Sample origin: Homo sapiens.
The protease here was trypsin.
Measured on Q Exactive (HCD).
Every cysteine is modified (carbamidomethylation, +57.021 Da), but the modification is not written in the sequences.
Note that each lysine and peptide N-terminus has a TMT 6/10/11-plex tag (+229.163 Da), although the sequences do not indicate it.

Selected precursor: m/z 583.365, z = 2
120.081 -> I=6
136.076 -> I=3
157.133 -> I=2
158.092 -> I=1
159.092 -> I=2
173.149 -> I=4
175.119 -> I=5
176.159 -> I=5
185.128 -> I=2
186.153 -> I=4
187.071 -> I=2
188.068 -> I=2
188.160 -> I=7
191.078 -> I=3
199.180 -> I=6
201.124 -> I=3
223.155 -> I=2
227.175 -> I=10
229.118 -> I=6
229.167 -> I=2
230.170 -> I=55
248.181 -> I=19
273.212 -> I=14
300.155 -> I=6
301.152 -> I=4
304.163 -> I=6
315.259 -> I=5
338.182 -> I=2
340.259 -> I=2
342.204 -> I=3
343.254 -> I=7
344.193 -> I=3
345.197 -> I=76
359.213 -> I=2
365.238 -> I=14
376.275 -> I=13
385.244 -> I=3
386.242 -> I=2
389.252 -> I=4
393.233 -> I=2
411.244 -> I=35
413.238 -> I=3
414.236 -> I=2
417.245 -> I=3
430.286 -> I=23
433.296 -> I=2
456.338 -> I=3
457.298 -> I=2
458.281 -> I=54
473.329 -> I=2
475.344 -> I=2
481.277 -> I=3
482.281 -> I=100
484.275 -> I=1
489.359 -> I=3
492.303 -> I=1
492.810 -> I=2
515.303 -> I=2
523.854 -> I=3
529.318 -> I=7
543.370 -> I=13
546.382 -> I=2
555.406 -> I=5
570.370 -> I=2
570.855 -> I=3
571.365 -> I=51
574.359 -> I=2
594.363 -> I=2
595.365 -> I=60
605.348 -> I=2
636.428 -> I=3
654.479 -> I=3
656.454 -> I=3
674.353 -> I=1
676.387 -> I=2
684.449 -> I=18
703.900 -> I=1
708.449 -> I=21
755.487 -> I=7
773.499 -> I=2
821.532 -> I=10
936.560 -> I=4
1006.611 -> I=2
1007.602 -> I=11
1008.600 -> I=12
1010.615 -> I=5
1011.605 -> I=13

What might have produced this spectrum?
DILLIGHR
Chance of being right: 0.95

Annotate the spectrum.
158.092: y(1)-NH3; 175.119: y(1); 199.180: IL-CO internal; 227.175: IL internal; 230.170: cleaved tag; 340.259: ILL internal; 345.197: b(1); 430.286: a(2); 458.281: b(2); 482.281: y(4); 543.370: a(3); 571.365: b(3); 574.359: p-H2O++; 595.365: y(5); 656.454: a(4); 684.449: b(4); 708.449: y(6); 821.532: y(7)

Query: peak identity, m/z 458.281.
Assignment for m/z 458.281: b(2), i.e. the first 2 residues (DI), charge 1+.